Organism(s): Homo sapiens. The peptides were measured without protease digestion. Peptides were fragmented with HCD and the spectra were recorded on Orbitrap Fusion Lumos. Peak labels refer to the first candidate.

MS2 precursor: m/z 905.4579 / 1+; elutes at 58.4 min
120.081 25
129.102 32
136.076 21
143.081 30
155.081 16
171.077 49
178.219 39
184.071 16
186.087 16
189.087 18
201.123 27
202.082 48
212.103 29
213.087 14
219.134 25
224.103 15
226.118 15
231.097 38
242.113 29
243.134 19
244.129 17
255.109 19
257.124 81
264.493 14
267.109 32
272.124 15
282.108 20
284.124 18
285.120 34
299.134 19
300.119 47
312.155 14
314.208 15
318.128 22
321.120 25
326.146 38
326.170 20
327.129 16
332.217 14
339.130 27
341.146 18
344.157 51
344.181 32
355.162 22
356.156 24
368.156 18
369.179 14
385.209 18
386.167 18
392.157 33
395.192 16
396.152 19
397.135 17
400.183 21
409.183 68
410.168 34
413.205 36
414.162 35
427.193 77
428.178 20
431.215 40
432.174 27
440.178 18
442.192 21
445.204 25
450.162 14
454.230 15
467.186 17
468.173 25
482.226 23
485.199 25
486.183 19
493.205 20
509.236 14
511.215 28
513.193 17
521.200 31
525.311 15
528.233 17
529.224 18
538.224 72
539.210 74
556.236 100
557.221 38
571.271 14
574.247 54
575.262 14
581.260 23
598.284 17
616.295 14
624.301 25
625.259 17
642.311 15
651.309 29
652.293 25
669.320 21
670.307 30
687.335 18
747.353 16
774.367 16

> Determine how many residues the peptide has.
It has 9 residues.

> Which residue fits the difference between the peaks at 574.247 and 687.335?
The observed gap, 113.088, agrees with the residue mass of leucine or isoleucine (L/I), 113.084.

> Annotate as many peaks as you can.
143.08 [b2]; 201.12 [y2-18]; 219.13 [y2]; 257.12 [b3]; 300.12 [internal STE-18]; 314.21 [y3-18]; 318.13 [internal STE]; 326.15 [b4-18]; 326.17 [internal TEL-18]; 327.13 [b4-17]; 332.22 [y3]; 344.16 [b4]; 344.18 [internal TEL]; 427.19 [b5-18]; 428.18 [b5-17]; 431.22 [internal STEL]; 432.17 [internal NSTE]; 445.20 [b5]; 556.24 [b6-18]; 557.22 [b6-17]; 574.25 [b6]; 669.32 [b7-18]; 670.31 [b7-17]; 687.34 [b7]; 774.37 [b8]

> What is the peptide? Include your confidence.
AANSTELSL
How sure: very strong, 99%

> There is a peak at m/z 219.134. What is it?
m/z 219.134 is assigned as y2, that is, the last 2 residues (SL), charge 1+.

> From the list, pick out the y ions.
y2 and y3.

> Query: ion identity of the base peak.
m/z 556.236 is assigned as b6-18, that is, the first 6 residues (AANSTE), charge 1+ after loss of water.

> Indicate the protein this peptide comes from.
Endophilin-B1 (SH3GLB1, Q9Y371), residues 318 to 326.